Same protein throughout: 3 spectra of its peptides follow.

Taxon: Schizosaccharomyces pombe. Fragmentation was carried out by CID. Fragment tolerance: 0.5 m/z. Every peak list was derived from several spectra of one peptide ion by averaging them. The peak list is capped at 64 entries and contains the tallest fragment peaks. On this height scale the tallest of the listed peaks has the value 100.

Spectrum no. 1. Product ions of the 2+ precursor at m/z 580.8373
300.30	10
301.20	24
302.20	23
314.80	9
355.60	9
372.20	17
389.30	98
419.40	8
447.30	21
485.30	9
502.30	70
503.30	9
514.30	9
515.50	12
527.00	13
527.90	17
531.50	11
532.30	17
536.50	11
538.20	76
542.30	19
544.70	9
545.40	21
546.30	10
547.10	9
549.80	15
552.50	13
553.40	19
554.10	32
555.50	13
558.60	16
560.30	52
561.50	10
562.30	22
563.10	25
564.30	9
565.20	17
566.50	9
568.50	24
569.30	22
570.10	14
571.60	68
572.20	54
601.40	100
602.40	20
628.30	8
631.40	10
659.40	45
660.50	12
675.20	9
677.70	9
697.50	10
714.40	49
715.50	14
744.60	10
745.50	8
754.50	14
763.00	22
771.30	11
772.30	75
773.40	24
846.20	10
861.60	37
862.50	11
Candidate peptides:
#1 LGEFIVLNQK (0.99)
Assigned peaks: y3 (389.30); y4 (502.30); y5 (601.40); y6 (714.40); y7 (861.60); b3 (300.30); b4 (447.30); b5 (560.30); b6 (659.40); b7 (772.30); b5-H2O (542.30); b7-H2O (754.50); precursor-H2O++ (571.60); y4 isotope (503.30); y5 isotope (602.40); b6 isotope (660.50); y6 isotope (715.50); b7 isotope (773.40); y7 isotope (862.50)

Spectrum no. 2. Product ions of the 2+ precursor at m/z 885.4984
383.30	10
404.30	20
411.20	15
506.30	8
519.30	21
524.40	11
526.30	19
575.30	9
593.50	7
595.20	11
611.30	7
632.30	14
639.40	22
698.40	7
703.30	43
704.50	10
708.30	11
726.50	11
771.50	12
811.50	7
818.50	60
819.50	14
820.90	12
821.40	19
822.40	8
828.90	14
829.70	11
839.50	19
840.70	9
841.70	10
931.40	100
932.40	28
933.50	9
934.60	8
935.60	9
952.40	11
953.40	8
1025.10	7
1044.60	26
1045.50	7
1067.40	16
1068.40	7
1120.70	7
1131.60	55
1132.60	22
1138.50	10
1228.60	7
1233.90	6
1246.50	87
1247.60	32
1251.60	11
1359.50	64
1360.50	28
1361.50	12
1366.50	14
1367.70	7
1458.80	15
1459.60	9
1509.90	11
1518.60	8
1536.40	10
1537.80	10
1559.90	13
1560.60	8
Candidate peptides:
#1 LPTVIDSIIDAIDGISK (0.99)
Assigned peaks: y4 (404.30); y5 (519.30); y6 (632.30); y7 (703.30); y8 (818.50); y9 (931.40); y10 (1044.60); y11 (1131.60); y12 (1246.50); y13 (1359.50); y14 (1458.80); y15 (1559.90); y16++ (828.90); b4 (411.20); b5 (524.40); b6 (639.40); b7 (726.50); b8 (839.50); b9 (952.40); b10 (1067.40); b11 (1138.50); b12 (1251.60); y12-H2O (1228.60); b5-H2O (506.30); b7-H2O (708.30); b8-H2O (821.40); b11-H2O (1120.70); b12-H2O (1233.90); b15-H2O (1518.60); a4 (383.30); a6 (611.30); a7 (698.40); a8 (811.50); y8 isotope (819.50); b8-H2O isotope (822.40); y9 isotope (932.40); b9 isotope (953.40); y10 isotope (1045.50); b10 isotope (1068.40); y11 isotope (1132.60); y12 isotope (1247.60); y13 isotope (1360.50)

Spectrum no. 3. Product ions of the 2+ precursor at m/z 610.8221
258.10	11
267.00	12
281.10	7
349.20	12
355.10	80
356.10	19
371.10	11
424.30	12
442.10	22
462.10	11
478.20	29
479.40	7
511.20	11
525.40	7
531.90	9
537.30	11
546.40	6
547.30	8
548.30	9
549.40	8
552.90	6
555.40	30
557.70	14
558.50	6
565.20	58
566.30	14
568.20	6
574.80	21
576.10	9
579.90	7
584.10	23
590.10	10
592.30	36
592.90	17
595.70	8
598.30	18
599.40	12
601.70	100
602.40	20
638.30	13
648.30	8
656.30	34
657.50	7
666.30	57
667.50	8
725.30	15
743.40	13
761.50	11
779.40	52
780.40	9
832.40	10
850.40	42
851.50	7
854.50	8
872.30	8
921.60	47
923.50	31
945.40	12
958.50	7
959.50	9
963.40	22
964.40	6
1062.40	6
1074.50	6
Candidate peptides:
#1 SAVLALTSESDK (0.99)
Assigned peaks: y3 (349.20); y4 (478.20); y5 (565.20); y6 (666.30); y7 (779.40); y8 (850.40); y9 (963.40); y10 (1062.40); y10++ (531.90); b3 (258.10); b4 (371.10); b5 (442.10); b6 (555.40); b7 (656.30); b8 (743.40); b10 (959.50); b11 (1074.50); y5-H2O (547.30); y6-H2O (648.30); y8-H2O (832.40); b5-H2O (424.30); b6-H2O (537.30); b7-H2O (638.30); b8-H2O (725.30); b9-H2O (854.50); precursor-H2O++ (601.70); y4 isotope (479.40); y5 isotope (566.30); y7 isotope (780.40); y8 isotope (851.50); y9 isotope (964.40)

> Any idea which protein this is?
Mevalonate kinase (erg12, Q09780).

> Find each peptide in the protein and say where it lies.
LPTVIDSIIDAIDGISK (254-270), SAVLALTSESDK (271-282), LGEFIVLNQK (289-298).

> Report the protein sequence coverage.
They cover 39 of 404 residues (10%).